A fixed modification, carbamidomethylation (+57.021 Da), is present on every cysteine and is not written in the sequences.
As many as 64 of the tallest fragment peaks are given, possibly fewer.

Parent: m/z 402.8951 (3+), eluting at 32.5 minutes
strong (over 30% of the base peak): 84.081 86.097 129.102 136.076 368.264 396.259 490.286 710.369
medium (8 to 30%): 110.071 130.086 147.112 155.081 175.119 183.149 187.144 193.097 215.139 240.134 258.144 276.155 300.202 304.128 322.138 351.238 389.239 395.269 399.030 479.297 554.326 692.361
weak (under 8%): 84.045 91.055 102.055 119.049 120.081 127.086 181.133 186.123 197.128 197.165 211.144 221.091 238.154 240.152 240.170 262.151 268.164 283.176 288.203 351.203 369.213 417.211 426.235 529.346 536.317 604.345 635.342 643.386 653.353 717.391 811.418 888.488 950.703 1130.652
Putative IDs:
1. KGPITGYTIEK [almost certain]
Modified residues: none | Formula: C55H91N13O17 | Monoisotopic mass: 1205.6656 Da | Explained intensity: 83% | Backbone bonds with an ion: 9 of 10 | Measured neutral mass: 1205.663 Da | Residues whose order the peaks leave open: K1-G2
Peak annotations: 136.076: Imm-Y | 84.081: Imm-K-NH3 | 86.097: Imm-L/I | 490.286: y4 | 129.102: y1-H2O | 710.369: y6 | 368.264: a4 | 396.259: b4 | 258.144: y2-H2O | 187.144: internal IT-CO | 276.155: y2 | 147.112: y1 | 389.239: y3 | 554.326: b6 | 215.139: internal IT | 130.086: y1-NH3 | 193.097: internal GY-CO | 322.138: internal TGY | 155.081: internal GP | 183.149: internal PI-CO | 692.361: y6-H2O | 479.297: b5-H2O | 304.128: internal TGY-H2O | 283.176: b3 | 811.418: y7 | 84.045: Imm-E-H2O | 536.317: b6-H2O | 102.055: Imm-E | 197.128: internal IT-H2O | 653.353: y5 | 221.091: internal GY | 240.152: b5-H2O(2+) | 369.213: internal GPIT | 186.123: b2 | 211.144: internal PI | 268.164: internal GPI | 127.086: internal GP-CO | 717.391: b7 | 635.342: y5-H2O

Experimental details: Organism(s): Schistosoma mansoni. Conditions of this sample: material: esophageal fragment of adult worm; time: adult, 45 days after mouse infection. The digestion used trypsin. The spectra were recorded on Q Exactive HF.